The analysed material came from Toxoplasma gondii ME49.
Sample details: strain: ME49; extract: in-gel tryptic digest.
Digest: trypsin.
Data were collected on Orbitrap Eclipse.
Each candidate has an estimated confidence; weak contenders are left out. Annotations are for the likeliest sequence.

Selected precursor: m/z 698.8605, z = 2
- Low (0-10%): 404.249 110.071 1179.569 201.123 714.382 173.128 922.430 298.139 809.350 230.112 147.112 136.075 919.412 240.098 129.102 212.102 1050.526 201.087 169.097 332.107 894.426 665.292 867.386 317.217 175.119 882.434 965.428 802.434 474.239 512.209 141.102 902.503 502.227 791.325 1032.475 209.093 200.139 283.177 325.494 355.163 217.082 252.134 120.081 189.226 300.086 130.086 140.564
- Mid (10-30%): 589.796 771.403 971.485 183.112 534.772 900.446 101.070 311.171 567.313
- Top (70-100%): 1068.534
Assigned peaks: 147.112 -> y(1), 317.217 -> y(3), 404.249 -> y(4), 567.313 -> y(5), 714.382 -> y(6), 771.403 -> y(7), 900.446 -> y(8), 971.485 -> y(9), 1068.534 -> y(10), 534.772 -> y(10)^2+, 201.123 -> b(2), 129.102 -> y(1)-H2O, 130.086 -> y(1)-NH3, 882.434 -> y(8)-H2O, 1050.526 -> y(10)-H2O, 1179.569 -> y(11)-NH3, 589.796 -> y(11)-H2O^2+, 183.112 -> b(2)-H2O, 311.171 -> b(3)-H2O, 173.128 -> a(2), 141.102 -> int(PA-CO), 169.097 -> int(PA), 201.087 -> int(AE), 212.102 -> int(TQ-H2O), 230.112 -> int(TQ), 298.139 -> int(PAE), 355.163 -> int(PAEG), 502.227 -> int(PAEGF), 665.292 -> int(PAEGFY), 101.070 -> imm. Q, 120.081 -> imm. F, 136.075 -> imm. Y
Peptide call: VTQPAEGFYSGIK
How sure: very high
Lower-ranked matches: n/a
Molecular formula: C64H97N15O20; Calculated mass: 1395.7034 Da; Error: +2.2 ppm; Bond coverage: 10 of 12; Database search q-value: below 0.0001; Protein match: Uncharacterized protein (TGME49_212090, S8GEJ3); Residues: 176-188; Species: Toxoplasma gondii; Observed mass: 1395.706 Da; Order not fixed by the main ion series: V1-T2, G11-I12